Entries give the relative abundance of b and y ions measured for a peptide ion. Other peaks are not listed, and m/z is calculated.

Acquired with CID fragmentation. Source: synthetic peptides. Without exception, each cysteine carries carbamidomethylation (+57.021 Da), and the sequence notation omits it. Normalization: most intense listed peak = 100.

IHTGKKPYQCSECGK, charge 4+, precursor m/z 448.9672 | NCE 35
mass_to_charge:147.1128; intensity:2; label:y1 | mass_to_charge:182.5861; intensity:2; label:y3^2+ | mass_to_charge:204.1343; intensity:7; label:y2 | mass_to_charge:205.1133; intensity:3; label:b4^2+ | mass_to_charge:247.1074; intensity:2; label:y4^2+ | mass_to_charge:251.1503; intensity:54; label:b2 | mass_to_charge:269.1608; intensity:4; label:b5^2+ | mass_to_charge:290.6234; intensity:7; label:y5^2+ |
mass_to_charge:309.1800; intensity:2; label:b8^3+ | mass_to_charge:333.2083; intensity:6; label:b6^2+ | mass_to_charge:351.8662; intensity:25; label:b9^3+ | mass_to_charge:352.1979; intensity:25; label:b3 | mass_to_charge:364.1649; intensity:91; label:y3 | mass_to_charge:370.6387; intensity:28; label:y6^2+ | mass_to_charge:381.7347; intensity:3; label:b7^2+ | mass_to_charge:405.2097; intensity:27; label:b10^3+ |
mass_to_charge:409.2194; intensity:5; label:b4 | mass_to_charge:419.5181; intensity:33; label:y10^3+ | mass_to_charge:434.2204; intensity:24; label:b11^3+ | mass_to_charge:434.6680; intensity:21; label:y7^2+ | mass_to_charge:462.2164; intensity:14; label:y11^3+ | mass_to_charge:463.2664; intensity:8; label:b8^2+ | mass_to_charge:477.2346; intensity:34; label:b12^3+ | mass_to_charge:481.2236; intensity:4; label:y12^3+ |
mass_to_charge:493.2075; intensity:86; label:y4 | mass_to_charge:514.9062; intensity:95; label:y13^3+ | mass_to_charge:527.2957; intensity:11; label:b9^2+ | mass_to_charge:530.5781; intensity:8; label:b13^3+ | mass_to_charge:537.3143; intensity:6; label:b5 | mass_to_charge:549.5853; intensity:11; label:b14^3+ | mass_to_charge:564.7261; intensity:16; label:y9^2+ | mass_to_charge:580.2396; intensity:100; label:y5 |
mass_to_charge:607.3110; intensity:8; label:b10^2+ | mass_to_charge:628.7736; intensity:10; label:y10^2+ | mass_to_charge:650.8270; intensity:5; label:b11^2+ | mass_to_charge:665.4093; intensity:1; label:b6 | mass_to_charge:715.3483; intensity:8; label:b12^2+ | mass_to_charge:721.3318; intensity:1; label:y12^2+ | mass_to_charge:740.2702; intensity:43; label:y6 | mass_to_charge:762.4621; intensity:1; label:b7 |
mass_to_charge:795.3636; intensity:1; label:b13^2+ | mass_to_charge:823.8743; intensity:1; label:b14^2+ | mass_to_charge:868.3287; intensity:1; label:y7 | mass_to_charge:925.5254; intensity:1; label:b8 | mass_to_charge:1031.3921; intensity:1; label:y8 | mass_to_charge:1128.4448; intensity:1; label:y9

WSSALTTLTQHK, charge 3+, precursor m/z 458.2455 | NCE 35
mass_to_charge:147.1128; intensity:1; label:y1 | mass_to_charge:206.6188; intensity:1; label:y3^2+ | mass_to_charge:257.1426; intensity:15; label:y4^2+ | mass_to_charge:274.1186; intensity:9; label:b2 | mass_to_charge:284.1717; intensity:2; label:y2 | mass_to_charge:313.6847; intensity:5; label:y5^2+ | mass_to_charge:361.1506; intensity:3; label:b3 | mass_to_charge:364.2085; intensity:13; label:y6^2+ |
mass_to_charge:412.2303; intensity:4; label:y3 | mass_to_charge:414.7323; intensity:15; label:y7^2+ | mass_to_charge:432.1878; intensity:8; label:b4 | mass_to_charge:471.2744; intensity:17; label:y8^2+ | mass_to_charge:506.7929; intensity:15; label:y9^2+ | mass_to_charge:513.2780; intensity:23; label:y4 | mass_to_charge:545.2719; intensity:2; label:b5 | mass_to_charge:550.3090; intensity:64; label:y10^2+ |
mass_to_charge:593.8250; intensity:100; label:y11^2+ | mass_to_charge:613.8118; intensity:36; label:b11^2+ | mass_to_charge:626.3621; intensity:9; label:y5 | mass_to_charge:646.3195; intensity:1; label:b6 | mass_to_charge:727.4097; intensity:7; label:y6 | mass_to_charge:747.3672; intensity:1; label:b7 | mass_to_charge:828.4574; intensity:2; label:y7 | mass_to_charge:860.4512; intensity:1; label:b8 |
mass_to_charge:941.5414; intensity:1; label:y8 | mass_to_charge:961.4989; intensity:1; label:b9 | mass_to_charge:1012.5786; intensity:1; label:y9 | mass_to_charge:1089.5575; intensity:1; label:b10

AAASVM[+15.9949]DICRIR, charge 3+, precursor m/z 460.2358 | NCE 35
mass_to_charge:143.0815; intensity:5; label:b2 | mass_to_charge:175.1190; intensity:1; label:y1 | mass_to_charge:214.1186; intensity:2; label:b3 | mass_to_charge:222.6557; intensity:1; label:y3^2+ | mass_to_charge:288.2030; intensity:1; label:y2 | mass_to_charge:301.1506; intensity:2; label:b4 | mass_to_charge:359.2130; intensity:2; label:y5^2+ | mass_to_charge:400.2191; intensity:1; label:b5 |
mass_to_charge:416.7265; intensity:2; label:y6^2+ | mass_to_charge:444.3041; intensity:1; label:y3 | mass_to_charge:490.2442; intensity:6; label:y7^2+ | mass_to_charge:539.7784; intensity:9; label:y8^2+ | mass_to_charge:546.2523; intensity:1; label:b10^2+ | mass_to_charge:547.2545; intensity:1; label:b6 | mass_to_charge:583.2944; intensity:24; label:y9^2+ | mass_to_charge:604.3348; intensity:1; label:y4 |
mass_to_charge:618.8130; intensity:100; label:y10^2+ | mass_to_charge:654.3315; intensity:6; label:y11^2+ | mass_to_charge:662.2814; intensity:1; label:b7 | mass_to_charge:717.4188; intensity:1; label:y5 | mass_to_charge:775.3655; intensity:1; label:b8 | mass_to_charge:832.4458; intensity:1; label:y6 | mass_to_charge:1078.5496; intensity:1; label:y8 | mass_to_charge:1091.4972; intensity:1; label:b10

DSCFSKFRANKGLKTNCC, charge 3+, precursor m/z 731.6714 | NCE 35
mass_to_charge:339.0791; intensity:17; label:y2 | mass_to_charge:363.0969; intensity:12; label:b3 | mass_to_charge:363.1498; intensity:12; label:b6^2+ | mass_to_charge:398.1780; intensity:1; label:y6^2+ | mass_to_charge:453.1221; intensity:7; label:y3 | mass_to_charge:490.7362; intensity:3; label:y8^2+ | mass_to_charge:510.1653; intensity:5; label:b4 | mass_to_charge:514.7346; intensity:9; label:b8^2+ |
mass_to_charge:550.2531; intensity:6; label:b9^2+ | mass_to_charge:554.1697; intensity:14; label:y4 | mass_to_charge:583.2762; intensity:7; label:y10^2+ | mass_to_charge:597.1973; intensity:8; label:b5 | mass_to_charge:607.2746; intensity:8; label:b10^2+ | mass_to_charge:661.3268; intensity:38; label:y11^2+ | mass_to_charge:671.3221; intensity:50; label:b11^2+ | mass_to_charge:682.2647; intensity:50; label:y5 |
mass_to_charge:699.8328; intensity:45; label:b12^2+ | mass_to_charge:725.2923; intensity:1; label:b6 | mass_to_charge:734.8610; intensity:5; label:y12^2+ | mass_to_charge:756.3748; intensity:22; label:b13^2+ | mass_to_charge:795.3488; intensity:10; label:y6 | mass_to_charge:798.9085; intensity:37; label:y13^2+ | mass_to_charge:820.4223; intensity:29; label:b14^2+ | mass_to_charge:842.4245; intensity:100; label:y14^2+ |
mass_to_charge:852.3702; intensity:47; label:y7 | mass_to_charge:870.9462; intensity:19; label:b15^2+ | mass_to_charge:872.3607; intensity:8; label:b7 | mass_to_charge:915.9587; intensity:55; label:y15^2+ | mass_to_charge:927.9676; intensity:22; label:b16^2+ | mass_to_charge:980.4652; intensity:12; label:y8 | mass_to_charge:995.9741; intensity:27; label:y16^2+ | mass_to_charge:1007.9829; intensity:15; label:b17^2+ |
mass_to_charge:1028.4618; intensity:4; label:b8 | mass_to_charge:1039.4901; intensity:2; label:y17^2+ | mass_to_charge:1094.5082; intensity:2; label:y9 | mass_to_charge:1099.4989; intensity:3; label:b9 | mass_to_charge:1165.5453; intensity:4; label:y10 | mass_to_charge:1213.5419; intensity:3; label:b10 | mass_to_charge:1321.6464; intensity:1; label:y11 | mass_to_charge:1341.6368; intensity:1; label:b11 |
mass_to_charge:1398.6583; intensity:1; label:b12 | mass_to_charge:1511.7423; intensity:1; label:b13

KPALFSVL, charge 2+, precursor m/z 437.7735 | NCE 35
mass_to_charge:132.1019; intensity:15; label:y1 | mass_to_charge:226.1550; intensity:2; label:b2 | mass_to_charge:231.1703; intensity:7; label:y2 | mass_to_charge:279.1759; intensity:1; label:b5^2+ | mass_to_charge:297.1921; intensity:1; label:b3 | mass_to_charge:318.2024; intensity:5; label:y3 | mass_to_charge:322.6920; intensity:3; label:b6^2+ | mass_to_charge:372.2262; intensity:13; label:b7^2+ |
mass_to_charge:410.2762; intensity:21; label:b4 | mass_to_charge:465.2708; intensity:11; label:y4 | mass_to_charge:557.3446; intensity:13; label:b5 | mass_to_charge:578.3548; intensity:4; label:y5 | mass_to_charge:644.3766; intensity:16; label:b6 | mass_to_charge:649.3920; intensity:1; label:y6 | mass_to_charge:743.4450; intensity:100; label:b7 | mass_to_charge:746.4447; intensity:1; label:y7

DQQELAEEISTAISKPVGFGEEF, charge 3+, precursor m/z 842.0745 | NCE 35
mass_to_charge:244.0928; intensity:1; label:b2 | mass_to_charge:295.1288; intensity:8; label:y2 | mass_to_charge:372.1514; intensity:3; label:b3 | mass_to_charge:424.1714; intensity:3; label:y3 | mass_to_charge:481.1929; intensity:15; label:y4 | mass_to_charge:501.1940; intensity:7; label:b4 | mass_to_charge:505.2531; intensity:3; label:y9^2+ | mass_to_charge:548.7691; intensity:4; label:y10^2+ |
mass_to_charge:605.3112; intensity:14; label:y11^2+ | mass_to_charge:614.2780; intensity:13; label:b5 | mass_to_charge:628.2613; intensity:12; label:y5 | mass_to_charge:685.2828; intensity:50; label:y6 | mass_to_charge:685.3151; intensity:50; label:b6 | mass_to_charge:691.3535; intensity:6; label:y13^2+ | mass_to_charge:734.8696; intensity:17; label:y14^2+ | mass_to_charge:784.3512; intensity:29; label:y7 |
mass_to_charge:791.4116; intensity:19; label:y15^2+ | mass_to_charge:814.3577; intensity:65; label:b7 | mass_to_charge:822.4098; intensity:67; label:b15^2+ | mass_to_charge:881.4039; intensity:100; label:y8 | mass_to_charge:920.4542; intensity:21; label:y17^2+ | mass_to_charge:920.4703; intensity:21; label:b17^2+ | mass_to_charge:943.4003; intensity:8; label:b8 | mass_to_charge:948.9811; intensity:8; label:b18^2+ |
mass_to_charge:955.9727; intensity:6; label:y18^2+ | mass_to_charge:1009.4989; intensity:34; label:y9 | mass_to_charge:1012.5148; intensity:4; label:y19^2+ | mass_to_charge:1022.5153; intensity:68; label:b19^2+ | mass_to_charge:1056.4844; intensity:41; label:b9 | mass_to_charge:1096.5310; intensity:27; label:y10 | mass_to_charge:1115.5474; intensity:29; label:b21^2+ | mass_to_charge:1141.0653; intensity:7; label:y21^2+ |
mass_to_charge:1143.5165; intensity:6; label:b10 | mass_to_charge:1180.0686; intensity:23; label:b22^2+ | mass_to_charge:1209.6150; intensity:14; label:y11 | mass_to_charge:1244.5641; intensity:4; label:b11 | mass_to_charge:1280.6521; intensity:3; label:y12 | mass_to_charge:1315.6012; intensity:10; label:b12 | mass_to_charge:1381.6998; intensity:1; label:y13 | mass_to_charge:1428.6853; intensity:14; label:b13 |
mass_to_charge:1468.7318; intensity:1; label:y14 | mass_to_charge:1515.7173; intensity:5; label:b14 | mass_to_charge:1643.8123; intensity:3; label:b15 | mass_to_charge:1839.9011; intensity:1; label:y17 | mass_to_charge:1839.9335; intensity:1; label:b17 | mass_to_charge:1896.9550; intensity:1; label:b18

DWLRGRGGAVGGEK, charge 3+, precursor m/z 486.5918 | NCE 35
mass_to_charge:147.1128; intensity:6; label:y1 | mass_to_charge:167.0921; intensity:1; label:y3^2+ | mass_to_charge:245.1370; intensity:1; label:y5^2+ | mass_to_charge:276.1554; intensity:2; label:y2 | mass_to_charge:286.1530; intensity:1; label:b4^2+ | mass_to_charge:302.1135; intensity:4; label:b2 | mass_to_charge:309.1663; intensity:1; label:y7^2+ | mass_to_charge:333.1768; intensity:1; label:y3 |
mass_to_charge:337.6770; intensity:1; label:y8^2+ | mass_to_charge:390.1983; intensity:5; label:y4 | mass_to_charge:392.7143; intensity:8; label:b6^2+ | mass_to_charge:415.1976; intensity:1; label:b3 | mass_to_charge:415.7276; intensity:1; label:y9^2+ | mass_to_charge:444.2383; intensity:7; label:y10^2+ | mass_to_charge:485.2543; intensity:1; label:b9^2+ | mass_to_charge:489.2667; intensity:1; label:y5 |
mass_to_charge:522.2889; intensity:2; label:y11^2+ | mass_to_charge:534.7885; intensity:12; label:b10^2+ | mass_to_charge:560.3038; intensity:2; label:y6 | mass_to_charge:563.2993; intensity:11; label:b11^2+ | mass_to_charge:571.2987; intensity:20; label:b4 | mass_to_charge:578.8309; intensity:4; label:y12^2+ | mass_to_charge:591.8100; intensity:30; label:b12^2+ | mass_to_charge:617.3253; intensity:2; label:y7 |
mass_to_charge:628.3202; intensity:1; label:b5 | mass_to_charge:656.3312; intensity:100; label:b13^2+ | mass_to_charge:671.8705; intensity:1; label:y13^2+ | mass_to_charge:674.3468; intensity:5; label:y8 | mass_to_charge:784.4213; intensity:1; label:b6 | mass_to_charge:830.4479; intensity:1; label:y9 | mass_to_charge:841.4427; intensity:1; label:b7 | mass_to_charge:887.4694; intensity:1; label:y10 |
mass_to_charge:898.4642; intensity:1; label:b8 | mass_to_charge:969.5013; intensity:1; label:b9 | mass_to_charge:1043.5704; intensity:1; label:y11 | mass_to_charge:1068.5697; intensity:1; label:b10 | mass_to_charge:1182.6127; intensity:1; label:b12

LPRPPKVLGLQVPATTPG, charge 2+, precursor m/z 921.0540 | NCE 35
mass_to_charge:274.1397; intensity:1; label:y3 | mass_to_charge:367.2452; intensity:3; label:b3 | mass_to_charge:375.1874; intensity:1; label:y4 | mass_to_charge:446.2245; intensity:1; label:y5 | mass_to_charge:464.2980; intensity:1; label:b4 | mass_to_charge:536.3555; intensity:1; label:b10^2+ | mass_to_charge:543.2773; intensity:15; label:y6 | mass_to_charge:561.3508; intensity:1; label:b5 |
mass_to_charge:600.3848; intensity:1; label:b11^2+ | mass_to_charge:640.8823; intensity:1; label:y13^2+ | mass_to_charge:642.3457; intensity:5; label:y7 | mass_to_charge:649.9190; intensity:8; label:b12^2+ | mass_to_charge:689.4086; intensity:4; label:y14^2+ | mass_to_charge:689.4457; intensity:4; label:b6 | mass_to_charge:698.4454; intensity:2; label:b13^2+ | mass_to_charge:733.9639; intensity:9; label:b14^2+ |
mass_to_charge:737.9351; intensity:1; label:y15^2+ | mass_to_charge:770.4043; intensity:3; label:y8 | mass_to_charge:784.4878; intensity:18; label:b15^2+ | mass_to_charge:788.5141; intensity:5; label:b7 | mass_to_charge:815.9856; intensity:5; label:y16^2+ | mass_to_charge:835.0116; intensity:100; label:b16^2+ | mass_to_charge:864.5120; intensity:11; label:y17^2+ | mass_to_charge:883.4883; intensity:5; label:y9 |
mass_to_charge:883.5380; intensity:5; label:b17^2+ | mass_to_charge:901.5982; intensity:4; label:b8 | mass_to_charge:940.5098; intensity:1; label:y10 | mass_to_charge:958.6196; intensity:3; label:b9 | mass_to_charge:1053.5939; intensity:1; label:y11 | mass_to_charge:1071.7037; intensity:5; label:b10 | mass_to_charge:1152.6624; intensity:1; label:y12 | mass_to_charge:1199.7623; intensity:6; label:b11 |
mass_to_charge:1280.7573; intensity:1; label:y13 | mass_to_charge:1298.8307; intensity:41; label:b12 | mass_to_charge:1377.8101; intensity:1; label:y14 | mass_to_charge:1395.8834; intensity:1; label:b13 | mass_to_charge:1466.9205; intensity:1; label:b14 | mass_to_charge:1474.8628; intensity:3; label:y15 | mass_to_charge:1567.9683; intensity:1; label:b15 | mass_to_charge:1630.9639; intensity:1; label:y16 |
mass_to_charge:1669.0160; intensity:1; label:b16

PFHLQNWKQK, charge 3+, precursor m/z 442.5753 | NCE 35
mass_to_charge:138.0893; intensity:1; label:y2^2+ | mass_to_charge:147.1128; intensity:4; label:y1 | mass_to_charge:202.1368; intensity:1; label:y3^2+ | mass_to_charge:245.1284; intensity:11; label:b2 | mass_to_charge:248.1394; intensity:1; label:b4^2+ | mass_to_charge:275.1714; intensity:4; label:y2 | mass_to_charge:295.1765; intensity:1; label:y4^2+ | mass_to_charge:312.1686; intensity:9; label:b5^2+ |
mass_to_charge:352.1979; intensity:3; label:y5^2+ | mass_to_charge:369.1901; intensity:5; label:b6^2+ | mass_to_charge:382.1874; intensity:11; label:b3 | mass_to_charge:403.2664; intensity:7; label:y3 | mass_to_charge:416.2272; intensity:10; label:y6^2+ | mass_to_charge:472.7693; intensity:16; label:y7^2+ | mass_to_charge:495.2714; intensity:4; label:b4 | mass_to_charge:526.2772; intensity:9; label:b8^2+ |
mass_to_charge:541.2987; intensity:100; label:y8^2+ | mass_to_charge:589.3456; intensity:8; label:y4 | mass_to_charge:590.3065; intensity:12; label:b9^2+ | mass_to_charge:614.8329; intensity:41; label:y9^2+ | mass_to_charge:623.3300; intensity:6; label:b5 | mass_to_charge:703.3886; intensity:7; label:y5 | mass_to_charge:737.3729; intensity:4; label:b6 | mass_to_charge:831.4471; intensity:2; label:y6 |
mass_to_charge:923.4523; intensity:1; label:b7 | mass_to_charge:944.5312; intensity:1; label:y7 | mass_to_charge:1051.5472; intensity:1; label:b8 | mass_to_charge:1081.5901; intensity:1; label:y8

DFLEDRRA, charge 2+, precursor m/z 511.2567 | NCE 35
mass_to_charge:246.1561; intensity:2; label:y2 | mass_to_charge:259.1457; intensity:14; label:y4^2+ | mass_to_charge:263.1026; intensity:9; label:b2 | mass_to_charge:323.6670; intensity:2; label:y5^2+ | mass_to_charge:376.1867; intensity:6; label:b3 | mass_to_charge:380.2090; intensity:3; label:y6^2+ | mass_to_charge:388.6823; intensity:1; label:b6^2+ | mass_to_charge:402.2572; intensity:16; label:y3 |
mass_to_charge:453.7432; intensity:100; label:y7^2+ | mass_to_charge:466.7329; intensity:6; label:b7^2+ | mass_to_charge:505.2293; intensity:1; label:b4 | mass_to_charge:517.2841; intensity:1; label:y4 | mass_to_charge:620.2562; intensity:4; label:b5 | mass_to_charge:646.3267; intensity:1; label:y5 | mass_to_charge:759.4108; intensity:1; label:y6 | mass_to_charge:776.3574; intensity:1; label:b6 |
mass_to_charge:906.4792; intensity:1; label:y7 | mass_to_charge:932.4584; intensity:1; label:b7

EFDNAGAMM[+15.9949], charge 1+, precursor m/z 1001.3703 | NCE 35
mass_to_charge:297.0937; intensity:19; label:y2 | mass_to_charge:368.1308; intensity:9; label:y3 | mass_to_charge:392.1452; intensity:1; label:b3 | mass_to_charge:425.1523; intensity:56; label:y4 | mass_to_charge:496.1894; intensity:46; label:y5 | mass_to_charge:506.1881; intensity:2; label:b4 | mass_to_charge:577.2253; intensity:20; label:b5 | mass_to_charge:610.2324; intensity:34; label:y6 |
mass_to_charge:634.2467; intensity:14; label:b6 | mass_to_charge:705.2839; intensity:61; label:b7 | mass_to_charge:725.2593; intensity:36; label:y7 | mass_to_charge:836.3243; intensity:100; label:b8 | mass_to_charge:872.3277; intensity:2; label:y8

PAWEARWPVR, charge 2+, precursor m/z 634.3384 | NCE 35
mass_to_charge:274.1874; intensity:1; label:y2 | mass_to_charge:355.1765; intensity:23; label:b3 | mass_to_charge:356.1823; intensity:7; label:b6^2+ | mass_to_charge:357.2139; intensity:6; label:y5^2+ | mass_to_charge:371.2401; intensity:36; label:y3 | mass_to_charge:392.7325; intensity:39; label:y6^2+ | mass_to_charge:457.2538; intensity:4; label:y7^2+ | mass_to_charge:484.2191; intensity:32; label:b4 |
mass_to_charge:497.7483; intensity:10; label:b8^2+ | mass_to_charge:547.2825; intensity:14; label:b9^2+ | mass_to_charge:550.2934; intensity:14; label:y8^2+ | mass_to_charge:555.2562; intensity:16; label:b5 | mass_to_charge:557.3195; intensity:76; label:y4 | mass_to_charge:585.8120; intensity:17; label:y9^2+ | mass_to_charge:711.3573; intensity:50; label:b6 | mass_to_charge:713.4205; intensity:5; label:y5 |
mass_to_charge:784.4576; intensity:34; label:y6 | mass_to_charge:897.4366; intensity:38; label:b7 | mass_to_charge:913.5002; intensity:4; label:y7 | mass_to_charge:994.4894; intensity:5; label:b8 | mass_to_charge:1093.5577; intensity:100; label:b9 | mass_to_charge:1099.5796; intensity:2; label:y8 | mass_to_charge:1170.6167; intensity:1; label:y9

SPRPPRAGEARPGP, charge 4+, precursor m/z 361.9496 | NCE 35
mass_to_charge:116.0706; intensity:3; label:y1 | mass_to_charge:171.1002; intensity:1; label:b3^2+ | mass_to_charge:173.0921; intensity:2; label:y2 | mass_to_charge:185.0921; intensity:1; label:b2 | mass_to_charge:213.6266; intensity:1; label:y4^2+ | mass_to_charge:219.6266; intensity:1; label:b4^2+ | mass_to_charge:231.1381; intensity:1; label:b6^3+ | mass_to_charge:249.1452; intensity:2; label:y5^2+ |
mass_to_charge:268.1530; intensity:1; label:b5^2+ | mass_to_charge:270.1448; intensity:18; label:y3 | mass_to_charge:273.8243; intensity:1; label:b8^3+ | mass_to_charge:313.6665; intensity:1; label:y6^2+ | mass_to_charge:316.8385; intensity:4; label:b9^3+ | mass_to_charge:340.5175; intensity:9; label:b10^3+ | mass_to_charge:341.1932; intensity:2; label:b3 | mass_to_charge:342.1772; intensity:1; label:y7^2+ |
mass_to_charge:346.2036; intensity:1; label:b6^2+ | mass_to_charge:368.8685; intensity:2; label:y11^3+ | mass_to_charge:377.6957; intensity:1; label:y8^2+ | mass_to_charge:392.5513; intensity:97; label:b11^3+ | mass_to_charge:410.2328; intensity:1; label:b8^2+ | mass_to_charge:420.9022; intensity:8; label:y12^3+ | mass_to_charge:424.9022; intensity:4; label:b12^3+ | mass_to_charge:426.2459; intensity:4; label:y4 |
mass_to_charge:438.2459; intensity:12; label:b4 | mass_to_charge:443.9093; intensity:100; label:b13^3+ | mass_to_charge:453.2531; intensity:54; label:y13^3+ | mass_to_charge:455.7463; intensity:1; label:y9^2+ | mass_to_charge:474.7541; intensity:10; label:b9^2+ | mass_to_charge:497.2831; intensity:3; label:y5 | mass_to_charge:504.2727; intensity:5; label:y10^2+ | mass_to_charge:510.2727; intensity:1; label:b10^2+ |
mass_to_charge:552.7991; intensity:2; label:y11^2+ | mass_to_charge:588.3232; intensity:1; label:b11^2+ | mass_to_charge:626.3256; intensity:1; label:y6 | mass_to_charge:679.3760; intensity:1; label:y13^2+ | mass_to_charge:683.3471; intensity:1; label:y7 | mass_to_charge:691.3998; intensity:1; label:b6 | mass_to_charge:754.3842; intensity:1; label:y8 | mass_to_charge:819.4584; intensity:1; label:b8

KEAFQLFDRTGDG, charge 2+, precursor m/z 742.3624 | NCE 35
mass_to_charge:248.0877; intensity:1; label:y3 | mass_to_charge:258.1448; intensity:4; label:b2 | mass_to_charge:329.1819; intensity:3; label:b3 | mass_to_charge:349.1354; intensity:1; label:y4 | mass_to_charge:359.2001; intensity:1; label:b6^2+ | mass_to_charge:384.1696; intensity:1; label:y7^2+ | mass_to_charge:476.2504; intensity:5; label:b4 | mass_to_charge:490.2478; intensity:1; label:b8^2+ |
mass_to_charge:504.7409; intensity:1; label:y9^2+ | mass_to_charge:505.2365; intensity:28; label:y5 | mass_to_charge:568.2984; intensity:6; label:b9^2+ | mass_to_charge:578.2751; intensity:1; label:y10^2+ | mass_to_charge:604.3090; intensity:6; label:b5 | mass_to_charge:613.7936; intensity:1; label:y11^2+ | mass_to_charge:618.8222; intensity:6; label:b10^2+ | mass_to_charge:620.2634; intensity:16; label:y6 |
mass_to_charge:647.3329; intensity:4; label:b11^2+ | mass_to_charge:678.3149; intensity:2; label:y12^2+ | mass_to_charge:704.8464; intensity:100; label:b12^2+ | mass_to_charge:717.3930; intensity:11; label:b6 | mass_to_charge:767.3318; intensity:37; label:y7 | mass_to_charge:864.4614; intensity:7; label:b7 | mass_to_charge:880.4159; intensity:34; label:y8 | mass_to_charge:979.4883; intensity:21; label:b8 |
mass_to_charge:1008.4745; intensity:14; label:y9 | mass_to_charge:1135.5895; intensity:3; label:b9 | mass_to_charge:1155.5430; intensity:16; label:y10 | mass_to_charge:1226.5801; intensity:27; label:y11 | mass_to_charge:1236.6372; intensity:1; label:b10 | mass_to_charge:1293.6586; intensity:1; label:b11 | mass_to_charge:1355.6227; intensity:20; label:y12 | mass_to_charge:1408.6855; intensity:1; label:b12